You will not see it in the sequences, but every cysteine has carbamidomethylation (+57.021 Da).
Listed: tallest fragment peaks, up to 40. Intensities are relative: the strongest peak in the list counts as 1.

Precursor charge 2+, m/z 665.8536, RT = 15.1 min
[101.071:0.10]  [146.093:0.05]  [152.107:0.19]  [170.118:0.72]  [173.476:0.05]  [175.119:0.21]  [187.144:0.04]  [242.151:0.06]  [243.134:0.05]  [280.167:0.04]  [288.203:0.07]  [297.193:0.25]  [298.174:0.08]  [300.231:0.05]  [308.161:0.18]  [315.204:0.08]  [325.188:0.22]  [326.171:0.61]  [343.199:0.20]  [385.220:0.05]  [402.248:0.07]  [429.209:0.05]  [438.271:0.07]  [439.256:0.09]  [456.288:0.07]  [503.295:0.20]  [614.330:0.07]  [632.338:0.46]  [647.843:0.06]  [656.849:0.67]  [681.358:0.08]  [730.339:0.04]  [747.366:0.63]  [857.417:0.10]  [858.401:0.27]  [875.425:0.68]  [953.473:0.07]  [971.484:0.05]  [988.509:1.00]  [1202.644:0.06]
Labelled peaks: 175.119 is y1 +R, 288.203 is y2 +L, 402.248 is y3 +N, 503.295 is y4 +T, 632.338 is y5 +E, 747.366 is y6 +D, 875.425 is y7 +Q, 988.509 is y8 +L, 1202.644 is y9 +K[hydroxyisobutyryl], 343.199 is b2 +QK[hydroxyisobutyryl], 456.288 is b3 +L, 385.220 is y3-NH3, 614.330 is y5-H2O, 308.161 is y5-NH3^2+, 730.339 is y6-NH3, 857.417 is y7-H2O, 858.401 is y7-NH3, 429.209 is y7-H2O^2+, 971.484 is y8-NH3, 325.188 is b2-H2O, 326.171 is b2-NH3, 438.271 is b3-H2O, 439.256 is b3-NH3, 681.358 is b5-H2O, 101.071 is a1, 315.204 is a2, 656.849 is p-H2O^2+, 242.151 is int(LQ)
First choice: QK[hydroxyisobutyryl]LQDETNLR
Chance of being right: 90%
Modifications: hydroxyisobutyrylation on K2
Explained intensity: 79%
Bonds covered: 9 of 9
Protein: Glial fibrillary acidic protein (Gfap, P03995)
Protein positions: 150-159
Order taken from the database: none

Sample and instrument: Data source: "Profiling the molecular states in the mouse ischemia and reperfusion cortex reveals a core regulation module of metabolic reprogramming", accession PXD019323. The analysed material came from Mus musculus. Enzyme used for proteolysis: trypsin. These are HCD spectra acquired on Q Exactive Plus.